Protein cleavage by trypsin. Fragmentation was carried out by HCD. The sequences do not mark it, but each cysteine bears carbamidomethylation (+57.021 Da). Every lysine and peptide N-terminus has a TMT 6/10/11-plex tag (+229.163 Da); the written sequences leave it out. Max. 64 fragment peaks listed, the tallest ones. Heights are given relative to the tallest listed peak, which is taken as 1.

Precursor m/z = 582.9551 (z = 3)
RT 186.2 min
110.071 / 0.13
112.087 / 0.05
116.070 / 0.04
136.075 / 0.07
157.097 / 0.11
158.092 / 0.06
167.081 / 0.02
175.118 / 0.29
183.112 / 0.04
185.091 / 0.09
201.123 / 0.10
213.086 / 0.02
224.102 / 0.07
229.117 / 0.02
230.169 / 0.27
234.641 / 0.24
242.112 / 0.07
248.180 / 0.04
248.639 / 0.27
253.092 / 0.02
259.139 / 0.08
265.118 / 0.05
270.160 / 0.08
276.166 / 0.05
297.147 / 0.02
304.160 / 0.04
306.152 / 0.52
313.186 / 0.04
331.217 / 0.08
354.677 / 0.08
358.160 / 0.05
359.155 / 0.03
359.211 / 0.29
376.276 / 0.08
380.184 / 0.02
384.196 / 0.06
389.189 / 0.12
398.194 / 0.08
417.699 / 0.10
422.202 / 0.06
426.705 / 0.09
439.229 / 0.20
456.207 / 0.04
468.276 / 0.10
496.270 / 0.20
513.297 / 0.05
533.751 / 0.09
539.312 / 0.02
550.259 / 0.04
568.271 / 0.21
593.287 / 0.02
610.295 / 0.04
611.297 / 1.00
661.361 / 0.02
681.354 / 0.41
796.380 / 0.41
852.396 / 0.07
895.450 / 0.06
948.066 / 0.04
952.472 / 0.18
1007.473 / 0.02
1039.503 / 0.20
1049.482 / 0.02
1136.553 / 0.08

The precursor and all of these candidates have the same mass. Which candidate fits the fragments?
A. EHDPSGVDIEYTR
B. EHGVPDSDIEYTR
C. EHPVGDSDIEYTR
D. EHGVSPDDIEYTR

A, namely EHDPSGVDIEYTR.

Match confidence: 0.99
Matched peaks: y1 +R at 175.12; y2 +T at 276.17; y3 +Y at 439.23; y4 +E at 568.27; y5 +I at 681.35; y6 +D at 796.38; y7 +V at 895.45; y8 +G at 952.47; y9 +S at 1039.50; y10 +P at 1136.55; b1 +E at 359.21; b2 +H at 496.27; b2++ at 248.64; b3 +D at 611.30; b3++ at 306.15; b4++ +P at 354.68; b5++ +S at 398.19; b6 +G at 852.40; b6++ at 426.71; b8++ +VD at 533.75; y1-NH3 at 158.09; y2-NH3 at 259.14; y3-NH3 at 422.20; y4-H2O at 550.26; b3-H2O at 593.29; b3-H2O++ at 297.15; b5-H2O++ at 389.19; b6-H2O++ at 417.70; a1 at 331.22; a2 at 468.28; internal GV at 157.10; internal PS-H2O at 167.08; internal PS at 185.09; internal DI-CO at 201.12; internal DP at 213.09; internal PSG-H2O at 224.10; internal DI at 229.12; internal PSG at 242.11; internal HD at 253.09; internal YT at 265.12; internal DIE at 358.16; internal SGVD at 359.16; internal PSGVD at 456.21; imm(H) at 110.07; imm(R-NH3) at 112.09; imm(Y) at 136.08; whole tag at 230.17